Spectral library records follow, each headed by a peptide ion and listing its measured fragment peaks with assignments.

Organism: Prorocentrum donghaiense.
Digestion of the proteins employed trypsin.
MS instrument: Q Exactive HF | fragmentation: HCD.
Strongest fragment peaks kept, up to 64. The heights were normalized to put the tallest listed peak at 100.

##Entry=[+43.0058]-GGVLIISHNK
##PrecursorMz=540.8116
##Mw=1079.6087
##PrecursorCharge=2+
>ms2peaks
101.035  4 (b1)
101.071  8
104.053  7
110.071  14 (immonium H)
115.087  10
120.081  36
127.087  16
129.102  48 (y1-H2O)
130.086  13 (y1-NH3)
136.075  13
143.082  8
143.118  17
147.113  19 (y1)
158.056  10 (b2)
158.092  5
159.076  6
159.091  5
169.133  5
171.112  9
173.128  12 (int. IS-CO)
175.091  9
175.118  25
185.165  5
186.123  9
187.144  18
197.128  8
199.180  16 (int. LI-CO)
200.103  13
200.139  6
201.124  6 (int. IS)
204.134  5
214.118  9
216.097  5
225.098  8 (int. SH)
226.119  5
226.155  5
227.175  9 (int. LI)
228.134  6
229.129  53 (a3)
233.164  4
242.149  5
244.092  9
244.165  9
252.109  6 (int. HN)
254.149  10
257.124  100 (b3)
261.155  19 (y2)
271.177  5
272.159  6
327.204  5
338.181  6 (int. ISH)
354.214  6
370.208  30 (b4)
398.213  18 (y3)
452.222  5 (int. ISHN)
483.293  6 (b5)
485.245  32 (y4)
569.338  15
598.329  40 (y5)
660.402  5
711.413  34 (y6)
781.427  7
824.498  31 (y7)
909.480  6
$$$$
ID confidence: fairly high, 85%

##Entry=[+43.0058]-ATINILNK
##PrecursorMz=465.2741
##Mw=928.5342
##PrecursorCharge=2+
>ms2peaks
101.071  13
104.053  13
110.071  30
115.050  28 (b1)
120.081  100
127.086  8
129.102  91 (y1-H2O)
130.065  15
130.086  41 (y1-NH3)
132.081  9
136.075  56
145.097  12
147.112  58 (y1)
157.096  11
157.133  14
158.092  9
159.091  38
169.133  13
173.091  10
173.128  12
175.118  35
183.112  10
183.149  8
185.128  8
185.164  42
187.107  11
187.144  22
197.128  19
198.086  10 (b2-H2O)
199.180  22
200.138  16
201.123  15
213.159  14
215.138  9
216.096  19 (b2)
218.149  10
219.149  10
223.070  10
226.118  13
227.175  9
228.133  40
233.164  13
240.133  8
244.129  11 (y2-NH3)
253.128  16
260.196  14
261.155  39 (y2)
274.120  13
282.180  9
283.139  8
283.176  9
294.179  10
308.160  8
329.181  12 (b3)
341.216  12 (int. INI)
374.237  21 (y3)
414.271  9
472.217  8
487.321  9 (y4)
601.367  31 (y5)
682.296  9
714.448  13 (y6)
717.395  11
718.387  9
$$$$
ID confidence: fairly high, 85%